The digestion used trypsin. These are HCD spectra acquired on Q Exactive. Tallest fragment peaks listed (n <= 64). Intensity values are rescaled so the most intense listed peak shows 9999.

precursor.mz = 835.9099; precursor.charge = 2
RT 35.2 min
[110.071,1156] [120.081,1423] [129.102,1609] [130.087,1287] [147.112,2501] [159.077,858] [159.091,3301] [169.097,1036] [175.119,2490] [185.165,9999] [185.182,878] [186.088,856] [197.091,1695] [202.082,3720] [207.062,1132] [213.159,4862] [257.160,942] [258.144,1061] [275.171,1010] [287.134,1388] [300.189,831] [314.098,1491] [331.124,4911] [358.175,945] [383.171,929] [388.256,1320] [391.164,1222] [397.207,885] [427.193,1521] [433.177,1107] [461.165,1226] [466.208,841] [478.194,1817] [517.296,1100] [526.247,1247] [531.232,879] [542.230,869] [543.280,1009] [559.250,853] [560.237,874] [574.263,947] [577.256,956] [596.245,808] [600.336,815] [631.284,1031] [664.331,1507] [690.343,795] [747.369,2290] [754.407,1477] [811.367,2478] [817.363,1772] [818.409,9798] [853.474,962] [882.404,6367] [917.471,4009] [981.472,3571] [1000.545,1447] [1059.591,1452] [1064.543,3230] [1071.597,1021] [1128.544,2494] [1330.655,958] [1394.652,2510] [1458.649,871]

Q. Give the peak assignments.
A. y1 at 147.112; y2 at 275.171; y3 at 388.256; y4 at 517.296; y5 at 664.331; y6 at 811.367; y7 at 882.404; y8 at 981.472; y9 at 1128.544; y12 at 1458.649; b2 at 213.159; b3 at 300.189; b5 at 543.280; b6 at 690.343; y1-H2O at 129.102; y1-NH3 at 130.087; y2-H2O at 257.160; y2-NH3 at 258.144; y5-CH4SO at 600.336; y6-CH4SO at 747.369; y7-CH4SO at 818.409; y8-CH4SO at 917.471; y9-CH4SO at 1064.543; y12-CH4SO at 1394.652; b4-NH3 at 397.207; b5-NH3 at 526.247; a2 at 185.165; internal-SNE at 331.124; internal-SNEF at 478.194; immonium F at 120.081

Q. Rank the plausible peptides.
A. LVSNEFVAM(ox)M(ox)ELQK
Confidence in the match: 99%

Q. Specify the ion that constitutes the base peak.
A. The peak at m/z 185.165 is the ion a2, which here means the first 2 residues (LV), charge 1+, minus CO.